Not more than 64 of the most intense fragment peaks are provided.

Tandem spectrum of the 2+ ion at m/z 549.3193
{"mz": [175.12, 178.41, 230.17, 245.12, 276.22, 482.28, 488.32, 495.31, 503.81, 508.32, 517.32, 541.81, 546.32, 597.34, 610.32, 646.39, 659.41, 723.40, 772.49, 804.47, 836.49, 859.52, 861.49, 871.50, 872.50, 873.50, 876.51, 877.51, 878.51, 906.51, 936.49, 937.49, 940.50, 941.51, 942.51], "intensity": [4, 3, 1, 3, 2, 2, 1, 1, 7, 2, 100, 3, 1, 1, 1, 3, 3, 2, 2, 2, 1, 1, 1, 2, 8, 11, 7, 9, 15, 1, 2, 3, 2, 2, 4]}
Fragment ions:
175.12  y1
488.32  y4
646.39  y6
610.32  b3
723.40  b4
836.49  b5
245.12  y2-NH3
546.32  b3-CH4SO
659.41  b4-CH4SO
772.49  b5-CH4SO
859.52  b6-CH4SO
517.32  precursor-CH4SO++
Best match: [+304.2071]-M[+15.9949]GTLLSR
Posterior probability: 0.90
Share of listed intensity explained: 58%
Bonds covered: 5 of 6
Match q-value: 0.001
Measured neutral mass: 1096.624 Da

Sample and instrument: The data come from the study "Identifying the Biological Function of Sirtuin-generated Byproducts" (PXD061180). The biological material was derived from Homo sapiens. Recorded for this sample: strain: HCT116; material: cell lysate; extract: soluble fraction after 48-58 °C heat gradient; multiplexed treatments: water control, O-acetyl-ADP-ribose, ADP-ribose, nicotinamide, NAD, AMP (1 mM each). The protein sample was treated with trypsin for digestion. Spectra from Orbitrap Fusion Lumos, fragmentation method HCD.